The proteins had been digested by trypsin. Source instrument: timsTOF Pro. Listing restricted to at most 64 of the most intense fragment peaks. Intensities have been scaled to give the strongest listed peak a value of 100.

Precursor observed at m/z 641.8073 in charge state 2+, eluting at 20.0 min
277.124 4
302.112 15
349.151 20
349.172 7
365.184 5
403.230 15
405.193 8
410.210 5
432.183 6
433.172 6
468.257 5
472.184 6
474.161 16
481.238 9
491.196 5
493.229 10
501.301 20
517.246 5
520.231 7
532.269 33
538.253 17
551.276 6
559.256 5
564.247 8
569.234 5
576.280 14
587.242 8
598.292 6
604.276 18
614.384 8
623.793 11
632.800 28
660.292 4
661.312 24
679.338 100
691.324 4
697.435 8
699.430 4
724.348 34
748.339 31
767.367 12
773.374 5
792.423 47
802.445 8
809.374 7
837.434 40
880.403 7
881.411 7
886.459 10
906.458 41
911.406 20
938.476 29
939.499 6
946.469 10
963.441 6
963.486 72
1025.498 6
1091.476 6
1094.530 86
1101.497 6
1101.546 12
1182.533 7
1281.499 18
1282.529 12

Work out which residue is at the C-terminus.
Arginine (R)

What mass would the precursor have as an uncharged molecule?
M = (m/z − 1.00728) × 2 = 1281.600 Da.

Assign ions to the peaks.
- 403.230: y3 +LDR
- 532.269: y4 +E
- 679.338: y5 +F
- 792.423: y6 +L
- 906.458: y7 +N
- 963.486: y8 +G
- 1094.530: y9 +M
- 598.292: y10(2+) +T
- 491.196: b5
- 604.276: b6 +L
- 880.403: b8 +FE
- 946.469: y8-17
- 302.112: b3-18
- 474.161: b5-17
- 587.242: b6-17
- 1091.476: b10-17
- 576.280: a6
- 632.800: prec-18(2+)
- 881.411: b8 M+1

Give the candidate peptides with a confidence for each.
STMGNLFELDR
Reliability: confident, 99%

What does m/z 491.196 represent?
m/z 491.196 = b5; the first 5 residues (STMGN), charge 1+.